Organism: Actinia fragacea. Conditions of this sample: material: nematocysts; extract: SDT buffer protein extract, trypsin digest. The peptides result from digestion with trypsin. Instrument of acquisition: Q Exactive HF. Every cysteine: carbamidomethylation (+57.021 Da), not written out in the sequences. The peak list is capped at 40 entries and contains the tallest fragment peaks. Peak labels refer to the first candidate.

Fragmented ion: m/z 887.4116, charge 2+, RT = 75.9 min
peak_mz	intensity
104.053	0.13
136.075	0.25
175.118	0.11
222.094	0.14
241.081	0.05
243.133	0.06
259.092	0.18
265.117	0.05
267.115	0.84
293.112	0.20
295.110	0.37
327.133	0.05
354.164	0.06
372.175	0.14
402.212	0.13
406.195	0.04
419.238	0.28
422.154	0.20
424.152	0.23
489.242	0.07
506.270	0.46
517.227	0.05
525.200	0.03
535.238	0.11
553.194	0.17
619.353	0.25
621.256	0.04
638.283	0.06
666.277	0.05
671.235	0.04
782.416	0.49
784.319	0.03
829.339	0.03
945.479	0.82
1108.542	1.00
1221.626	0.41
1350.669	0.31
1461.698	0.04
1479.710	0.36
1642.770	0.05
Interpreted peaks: 175.118 y1 +R | 419.238 y3 +PF | 506.270 y4 +S | 619.353 y5 +L | 782.416 y6 +Y | 945.479 y7 +Y | 1108.542 y8 +Y | 1221.626 y9 +L | 1350.669 y10 +Q(deam) | 1479.710 y11 +E | 1642.770 y12 +Y | 295.110 b2 +MY | 424.152 b3 +E | 553.194 b4 +Q(deam) | 666.277 b5 +L | 829.339 b6 +Y | 402.212 y3-NH3 | 489.242 y4-NH3 | 1461.698 y11-H2O | 267.115 a2 | 525.200 a4 | 638.283 a5 | 241.081 int. EQ(deam)-H2O | 243.133 int. Q(deam)L | 259.092 int. EQ(deam) | 265.117 int. YE-CO | 293.112 int. YE | 327.133 int. YY | 354.164 int. EQ(deam)L-H2O | 372.175 int. EQ(deam)L | 406.195 int. Q(deam)LY | 422.154 int. YEQ(deam) | 535.238 int. YEQ(deam)L | 104.053 imm(M) | 136.075 imm(Y)
Proposed sequence: MYEQ(deam)LYYYLSPFR - 99%
Modifications: deamidation on Q4 | Chemical formula: C86H116N16O23S | Calculated mass: 1772.8120 Da | Mass error: -1.9 ppm | Backbone bonds with an ion: 11 of 12 | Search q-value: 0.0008 | Protein match: DELTA-actitoxin-Aeq1c (LOC116288142, A0A6P8H2W4) | Measured neutral mass: 1772.809 Da | Order not fixed by the main ion series: P11-F12